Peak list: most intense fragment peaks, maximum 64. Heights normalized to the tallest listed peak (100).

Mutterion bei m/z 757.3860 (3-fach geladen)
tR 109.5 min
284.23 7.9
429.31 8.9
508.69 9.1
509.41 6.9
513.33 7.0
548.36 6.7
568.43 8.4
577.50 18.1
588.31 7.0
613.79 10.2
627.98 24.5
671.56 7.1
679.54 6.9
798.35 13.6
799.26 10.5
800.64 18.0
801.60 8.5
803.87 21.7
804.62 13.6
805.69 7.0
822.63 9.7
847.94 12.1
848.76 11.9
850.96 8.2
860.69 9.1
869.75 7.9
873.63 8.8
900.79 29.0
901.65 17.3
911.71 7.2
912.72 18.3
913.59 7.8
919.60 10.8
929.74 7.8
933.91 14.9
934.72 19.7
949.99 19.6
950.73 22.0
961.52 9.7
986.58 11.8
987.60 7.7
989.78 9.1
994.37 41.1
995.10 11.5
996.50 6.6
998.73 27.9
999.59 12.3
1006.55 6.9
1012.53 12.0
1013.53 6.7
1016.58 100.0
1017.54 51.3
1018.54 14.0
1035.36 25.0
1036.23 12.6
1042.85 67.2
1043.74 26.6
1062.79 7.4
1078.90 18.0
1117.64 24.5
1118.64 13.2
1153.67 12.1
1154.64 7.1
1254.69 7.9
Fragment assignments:
b2 284.23
b3-H2O or y11+++ 429.31
y9++ 508.69
a4 548.36
y10++ 577.50
b10++ 627.98
y14++ 798.35
y7 804.62
y7 M+1 805.69
y15++ 847.94
b15-H2O++ 860.69
b15++ 869.75
b7 873.63
y16++ 912.72
y8 919.60
b16++ 933.91
b8 986.58
b8 M+1 987.60
b17-H2O++ 989.78
y17++ 994.37
b17++ 998.73
y9 1016.58
y9 M+1 1017.54
y18++ 1042.85
b18++ 1062.79
b9 1117.64
b9 M+1 1118.64
y10 1153.67
y10 M+1 1154.64
b10 1254.69
Ranking:
1. K(+58.01)PYEVVVLMHPDASLEEQK	0.75
Measured neutral mass: 2269.136 Da

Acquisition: The sample: organism: Bdellovibrio bacteriovorus; material: cells; extract: sucrose gradient top fraction (soluble cytosolic proteins); method: LTQ Orbitrap Velos, CID, 120 min stepped gradient. Proteins were proteolysed with trypsin. Fragmentation: CID. Fragment m/z values are accurate only to about 0.5.